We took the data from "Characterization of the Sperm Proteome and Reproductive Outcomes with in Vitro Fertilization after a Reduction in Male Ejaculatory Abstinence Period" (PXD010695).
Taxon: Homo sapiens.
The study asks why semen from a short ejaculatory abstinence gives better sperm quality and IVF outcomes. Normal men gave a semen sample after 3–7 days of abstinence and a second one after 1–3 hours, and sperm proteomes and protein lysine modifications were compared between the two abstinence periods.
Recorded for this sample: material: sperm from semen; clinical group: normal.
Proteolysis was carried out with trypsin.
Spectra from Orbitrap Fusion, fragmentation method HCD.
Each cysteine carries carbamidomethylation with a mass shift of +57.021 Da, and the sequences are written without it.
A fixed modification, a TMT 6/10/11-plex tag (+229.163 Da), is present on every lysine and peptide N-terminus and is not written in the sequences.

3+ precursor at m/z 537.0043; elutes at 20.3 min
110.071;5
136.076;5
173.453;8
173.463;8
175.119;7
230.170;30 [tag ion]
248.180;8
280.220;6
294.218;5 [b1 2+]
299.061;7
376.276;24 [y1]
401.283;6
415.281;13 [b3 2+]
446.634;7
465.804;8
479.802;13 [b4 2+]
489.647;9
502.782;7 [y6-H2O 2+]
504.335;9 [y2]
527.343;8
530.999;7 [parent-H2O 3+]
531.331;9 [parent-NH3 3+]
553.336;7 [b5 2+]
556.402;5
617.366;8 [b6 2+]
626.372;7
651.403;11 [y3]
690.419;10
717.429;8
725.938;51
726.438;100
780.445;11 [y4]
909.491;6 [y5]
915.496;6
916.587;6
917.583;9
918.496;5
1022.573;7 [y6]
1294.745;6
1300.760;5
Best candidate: KLEEFQK (99%)
Modified residues: only the fixed ones
Elemental formula: C66[13C]12H128N13[15N]3O19
Monoisotopic mass: 1607.9855 Da
Backbone bonds with an ion: 6 of 6
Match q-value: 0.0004
Species: Homo sapiens
Observed mass: 1607.991 Da
Residues the ladder does not order: none